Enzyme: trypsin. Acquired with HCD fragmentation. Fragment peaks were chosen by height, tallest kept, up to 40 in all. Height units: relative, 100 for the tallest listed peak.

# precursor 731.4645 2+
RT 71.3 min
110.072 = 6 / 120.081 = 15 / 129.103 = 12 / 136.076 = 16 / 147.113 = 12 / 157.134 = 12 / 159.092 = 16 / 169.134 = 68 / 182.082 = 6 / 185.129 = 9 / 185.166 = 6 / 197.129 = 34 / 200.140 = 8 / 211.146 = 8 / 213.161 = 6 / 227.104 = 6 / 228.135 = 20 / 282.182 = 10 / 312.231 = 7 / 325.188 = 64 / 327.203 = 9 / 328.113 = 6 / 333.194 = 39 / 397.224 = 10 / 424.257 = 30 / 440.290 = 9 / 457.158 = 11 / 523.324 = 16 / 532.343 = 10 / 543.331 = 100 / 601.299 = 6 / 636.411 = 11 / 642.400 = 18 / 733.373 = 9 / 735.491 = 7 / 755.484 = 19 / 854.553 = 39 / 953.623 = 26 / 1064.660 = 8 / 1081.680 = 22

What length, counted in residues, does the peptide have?
The peptide is 13 residues long.

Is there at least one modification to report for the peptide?
None.

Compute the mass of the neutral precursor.
1460.914 Da, which is the difference m/z − 1.00728 multiplied by 2.

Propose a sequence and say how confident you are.
LAPVQVVIVPIWK
P(correct): 99%

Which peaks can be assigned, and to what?
147.113 y_1 | 333.194 y_2 | 543.331 y_4 | 642.400 y_5 | 755.484 y_6 | 854.553 y_7 | 953.623 y_8 | 1081.680 y_9 | 185.129 b_2 | 282.182 b_3 | 129.103 y_1-H2O | 1064.660 y_9-NH3 | 157.134 a_2 | 169.134 int. PV-CO | 185.166 int. VI-CO | 197.129 int. PV | 200.140 int. VQ-CO | 211.146 int. PI | 213.161 int. VI | 228.135 int. VQ | 312.231 int. VVI | 325.188 int. PVQ | 327.203 int. VQV | 397.224 int. PIW | 424.257 int. PVQV | 440.290 int. QVVI | 523.324 int. PVQVV | 636.411 int. PVQVVI | 159.092 imm W